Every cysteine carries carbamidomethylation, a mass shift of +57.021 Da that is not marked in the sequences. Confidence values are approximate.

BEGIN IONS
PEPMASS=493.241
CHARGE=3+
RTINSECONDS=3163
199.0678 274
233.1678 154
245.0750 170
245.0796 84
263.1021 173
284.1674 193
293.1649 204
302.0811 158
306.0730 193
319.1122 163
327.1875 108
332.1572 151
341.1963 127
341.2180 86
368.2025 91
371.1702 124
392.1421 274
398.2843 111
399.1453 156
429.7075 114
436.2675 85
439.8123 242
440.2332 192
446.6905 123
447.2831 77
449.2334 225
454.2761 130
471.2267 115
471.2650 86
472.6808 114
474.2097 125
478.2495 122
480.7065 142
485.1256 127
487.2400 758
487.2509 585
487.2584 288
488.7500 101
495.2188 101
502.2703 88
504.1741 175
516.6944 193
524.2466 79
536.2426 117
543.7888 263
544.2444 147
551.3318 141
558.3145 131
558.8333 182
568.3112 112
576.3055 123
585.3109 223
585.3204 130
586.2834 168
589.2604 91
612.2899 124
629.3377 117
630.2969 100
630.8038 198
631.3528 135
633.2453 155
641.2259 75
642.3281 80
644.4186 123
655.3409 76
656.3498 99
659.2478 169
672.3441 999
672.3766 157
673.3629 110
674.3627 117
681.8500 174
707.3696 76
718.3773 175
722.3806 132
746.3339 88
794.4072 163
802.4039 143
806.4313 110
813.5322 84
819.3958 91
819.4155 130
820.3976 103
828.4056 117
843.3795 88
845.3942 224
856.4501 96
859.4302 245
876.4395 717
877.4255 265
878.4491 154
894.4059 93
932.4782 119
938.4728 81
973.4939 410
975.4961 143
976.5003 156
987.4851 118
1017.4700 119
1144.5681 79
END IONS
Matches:
* EDFIPGFSMLGHK [0.99]
Modifications: none
Elemental formula: C68H100N16O19S
Calculated monoisotopic mass: 1476.7071 Da
Cleavages seen: 10 of 12
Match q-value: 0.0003
Protein: Thiamine pyrophosphate enzyme TPP-binding domain-containing protein (NEF87_002873, A0ABY6HSV5)
Organism: Candidatus Lokiarchaeum
Fragment assignments:
| m/z | ion |
|---|---|
| 245.0750 | b2 |
| 284.1674 | y2 |
| 293.1649 | y5++ |
| 341.1963 | y3 |
| 392.1421 | b3 |
| 436.2675 | y4-H2O |
| 454.2761 | y4 |
| 478.2495 | y9-H2O++ |
| 487.2400 | prec-H2O+++ |
| 487.2509 | y9++ |
| 543.7888 | y10++ |
| 585.3204 | y5 |
| 672.3441 | y6 |
| 802.4039 | y7-NH3 |
| 819.4155 | y7 |
| 859.4302 | y8-NH3 |
| 876.4395 | y8 |
| 973.4939 | y9 |

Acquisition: The biological source of the sample is Candidatus Lokiarchaeum ossiferum. Experimental condition: material: formaldehyde-crosslinked cell lysate; treatment: anti-Lokiactin antibody pull-down; extract: immunoprecipitation, on-bead digest. For digestion, trypsin was used. The data come from timsTOF HT.